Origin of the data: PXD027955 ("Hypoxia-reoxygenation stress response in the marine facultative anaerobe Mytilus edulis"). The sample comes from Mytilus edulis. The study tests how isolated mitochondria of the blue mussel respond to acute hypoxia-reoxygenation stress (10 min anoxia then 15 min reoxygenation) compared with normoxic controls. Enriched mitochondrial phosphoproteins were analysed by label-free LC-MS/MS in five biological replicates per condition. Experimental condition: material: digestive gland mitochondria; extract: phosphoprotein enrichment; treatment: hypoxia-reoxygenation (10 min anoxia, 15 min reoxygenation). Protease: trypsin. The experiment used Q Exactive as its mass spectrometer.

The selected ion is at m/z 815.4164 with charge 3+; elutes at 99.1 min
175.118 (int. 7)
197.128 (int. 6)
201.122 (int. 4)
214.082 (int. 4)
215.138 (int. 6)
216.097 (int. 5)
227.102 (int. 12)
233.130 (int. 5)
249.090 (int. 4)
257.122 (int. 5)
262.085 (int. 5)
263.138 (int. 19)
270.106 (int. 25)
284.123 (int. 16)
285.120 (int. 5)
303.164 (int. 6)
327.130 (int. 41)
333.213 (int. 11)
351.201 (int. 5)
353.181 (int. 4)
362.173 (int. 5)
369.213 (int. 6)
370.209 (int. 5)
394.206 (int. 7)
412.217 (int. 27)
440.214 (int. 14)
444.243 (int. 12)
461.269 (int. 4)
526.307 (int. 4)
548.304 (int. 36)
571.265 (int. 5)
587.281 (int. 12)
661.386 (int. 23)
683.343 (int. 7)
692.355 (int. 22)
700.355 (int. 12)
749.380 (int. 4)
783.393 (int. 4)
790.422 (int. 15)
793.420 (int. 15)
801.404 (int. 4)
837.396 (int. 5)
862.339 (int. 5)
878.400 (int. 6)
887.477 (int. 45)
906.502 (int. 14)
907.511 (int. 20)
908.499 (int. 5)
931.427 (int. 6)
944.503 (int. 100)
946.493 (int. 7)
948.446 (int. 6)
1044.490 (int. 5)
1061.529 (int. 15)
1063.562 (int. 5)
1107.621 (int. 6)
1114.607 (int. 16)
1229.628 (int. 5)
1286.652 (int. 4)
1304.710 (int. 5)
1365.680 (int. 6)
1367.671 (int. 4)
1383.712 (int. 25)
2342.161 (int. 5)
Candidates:
1. SSGVQQITM(+15.99)IPGDGIGPEISQSVK	high, 99%
Precursor error: +0.4 ppm
Bonds covered: 15 of 23
Source protein: isocitrate dehydrogenase (NAD(+)) (MEDL_51462, A0A8S3TZL8)
Position in protein: 29-52
Termini: one end was not made by the enzyme
Order not shown by the fragments: S1-Q6, G14-I15, S22-K24
Assignments:
int. IT-H2O	197.128
int. IS	201.122
b3-H2O	214.082
int. IT	215.138
int. SQ	216.097
int. PE	227.102
int. TM(+15.99)	249.090
int. QQ	257.122
int. PGD	270.106
int. GPE	284.123
int. PGDG	327.130
y3	333.213
int. ITM(+15.99)	362.173
int. QQI	370.209
int. PGDGI	440.214
y8²⁺	444.243
y4	461.269
y5	548.304
b6	587.281
y6	661.386
b7-NH3	683.343
y14²⁺	692.355
b7	700.355
b8-H2O	783.393
y7	790.422
b8	801.404
y8	887.477
b9-NH3	931.427
y9	944.503
b9	948.446
b10-NH3	1044.490
b10	1061.529
y11	1114.607
y12	1229.628
y13	1286.652
y14-H2O	1365.680
y14	1383.712